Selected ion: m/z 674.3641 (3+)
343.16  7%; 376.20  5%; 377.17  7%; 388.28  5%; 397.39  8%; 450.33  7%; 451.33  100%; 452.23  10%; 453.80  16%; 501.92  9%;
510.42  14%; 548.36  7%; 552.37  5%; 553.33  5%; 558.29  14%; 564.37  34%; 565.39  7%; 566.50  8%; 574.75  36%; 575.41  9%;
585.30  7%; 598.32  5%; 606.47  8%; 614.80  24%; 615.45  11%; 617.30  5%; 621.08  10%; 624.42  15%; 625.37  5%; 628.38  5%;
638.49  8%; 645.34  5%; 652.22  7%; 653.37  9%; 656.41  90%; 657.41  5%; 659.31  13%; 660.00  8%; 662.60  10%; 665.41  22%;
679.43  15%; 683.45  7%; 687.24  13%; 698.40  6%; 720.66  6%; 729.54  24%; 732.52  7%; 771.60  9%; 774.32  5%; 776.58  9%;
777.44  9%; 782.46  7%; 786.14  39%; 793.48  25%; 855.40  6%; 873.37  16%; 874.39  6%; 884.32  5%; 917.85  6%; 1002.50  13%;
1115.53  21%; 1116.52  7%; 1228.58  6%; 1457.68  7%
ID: SVENQESVEIINDLK[TMTpro]
Estimated probability: 0.99
Lower-ranked matches: nothing close
Elemental formula: C80[13C]7H146N20[15N]2O32
Calculated monoisotopic mass: 2020.0649 Da
Error: +2.8 ppm
Explained intensity: 58%
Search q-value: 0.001
Taxon: Homo sapiens
Precursor neutral mass: 2020.070 Da
Residues whose order the peaks leave open: S1-Q5
Peak labels:
y1	451.33
y2	564.37
y3	679.43
y4	793.48
y4++	397.39
y5++	453.80
y6++	510.42
y7++	574.75
y8++	624.42
y10++	732.52
b5	558.29
b6	687.24
b7	774.32
b8	873.37
b9	1002.50
b9++	501.92
b10	1115.53
b11	1228.58
b11++	614.80
b13	1457.68
b13++	729.54
b14++	786.14
b8-H2O	855.40
y1 13C	452.23
y2 13C	565.39
b8 13C	874.39
b10 13C	1116.52

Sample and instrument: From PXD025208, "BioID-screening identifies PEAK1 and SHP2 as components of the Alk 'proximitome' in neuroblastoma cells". The sample was sourced from Homo sapiens. Digestion protease: trypsin. Instrument = Orbitrap Fusion Lumos; fragmentation = CID. Expect fragment mass errors of up to 0.5 m/z.